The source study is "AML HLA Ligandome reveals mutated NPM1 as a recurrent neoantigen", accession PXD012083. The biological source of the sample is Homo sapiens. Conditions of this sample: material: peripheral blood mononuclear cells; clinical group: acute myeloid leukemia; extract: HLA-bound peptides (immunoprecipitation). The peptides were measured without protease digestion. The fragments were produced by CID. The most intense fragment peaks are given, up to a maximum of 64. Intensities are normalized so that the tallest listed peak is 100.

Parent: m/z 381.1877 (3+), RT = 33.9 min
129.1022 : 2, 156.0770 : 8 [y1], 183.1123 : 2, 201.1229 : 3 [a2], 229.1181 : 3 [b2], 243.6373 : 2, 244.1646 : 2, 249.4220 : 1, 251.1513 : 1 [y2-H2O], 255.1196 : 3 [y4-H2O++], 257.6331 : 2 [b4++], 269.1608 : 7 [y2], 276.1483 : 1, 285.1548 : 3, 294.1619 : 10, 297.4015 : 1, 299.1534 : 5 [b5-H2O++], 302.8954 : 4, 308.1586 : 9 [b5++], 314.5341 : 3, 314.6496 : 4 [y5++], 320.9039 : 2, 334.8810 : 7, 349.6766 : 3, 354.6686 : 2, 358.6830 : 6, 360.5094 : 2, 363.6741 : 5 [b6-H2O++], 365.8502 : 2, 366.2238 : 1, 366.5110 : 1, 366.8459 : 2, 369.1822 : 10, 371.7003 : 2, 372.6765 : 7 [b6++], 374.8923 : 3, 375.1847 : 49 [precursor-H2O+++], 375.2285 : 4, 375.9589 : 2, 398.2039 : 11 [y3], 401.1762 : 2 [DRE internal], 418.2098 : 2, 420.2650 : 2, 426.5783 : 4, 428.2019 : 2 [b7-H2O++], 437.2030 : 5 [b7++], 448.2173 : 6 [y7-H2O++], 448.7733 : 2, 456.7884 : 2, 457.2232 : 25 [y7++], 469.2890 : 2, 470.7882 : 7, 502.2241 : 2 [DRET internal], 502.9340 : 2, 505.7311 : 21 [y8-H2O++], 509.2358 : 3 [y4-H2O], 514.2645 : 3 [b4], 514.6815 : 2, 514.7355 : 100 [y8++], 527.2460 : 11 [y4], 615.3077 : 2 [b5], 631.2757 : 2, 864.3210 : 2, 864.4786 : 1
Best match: LDRETEELH
How sure: 99%
Mods: none
Formula: C47H76N14O19
Mass error: +0.1 ppm
Backbone bonds with an ion: 7 of 8
Source protein: Endothelial differentiation-related factor 1 (EDF1, O60869)
Measured neutral mass: 1140.541 Da
Order not fixed by the main ion series: R3-E4